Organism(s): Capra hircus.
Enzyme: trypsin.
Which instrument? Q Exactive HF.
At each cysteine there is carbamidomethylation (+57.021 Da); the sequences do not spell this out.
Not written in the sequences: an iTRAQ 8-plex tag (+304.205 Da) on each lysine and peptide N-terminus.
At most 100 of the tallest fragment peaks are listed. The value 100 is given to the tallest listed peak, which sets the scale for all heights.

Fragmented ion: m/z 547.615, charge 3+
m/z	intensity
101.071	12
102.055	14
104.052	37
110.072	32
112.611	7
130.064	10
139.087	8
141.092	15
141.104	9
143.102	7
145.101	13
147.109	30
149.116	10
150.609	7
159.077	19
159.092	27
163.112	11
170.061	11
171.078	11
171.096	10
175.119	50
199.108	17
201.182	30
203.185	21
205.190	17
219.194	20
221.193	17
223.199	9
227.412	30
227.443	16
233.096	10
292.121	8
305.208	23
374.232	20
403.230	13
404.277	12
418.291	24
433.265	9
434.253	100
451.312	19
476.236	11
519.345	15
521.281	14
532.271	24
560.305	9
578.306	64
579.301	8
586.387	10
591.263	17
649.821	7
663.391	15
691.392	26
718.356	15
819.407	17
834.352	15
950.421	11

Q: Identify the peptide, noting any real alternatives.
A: SEGIMTWELDR, probability 98%

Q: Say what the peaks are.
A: immonium E = 102.055; immonium M = 104.052; immonium W = 159.092; y1 = 175.119; y3 = 403.230; b2 = 521.281; y4 = 532.271; b3-H2O = 560.305; b3 = 578.306; b4 = 691.392; y5 = 718.356; y6 = 819.407; y7 = 950.421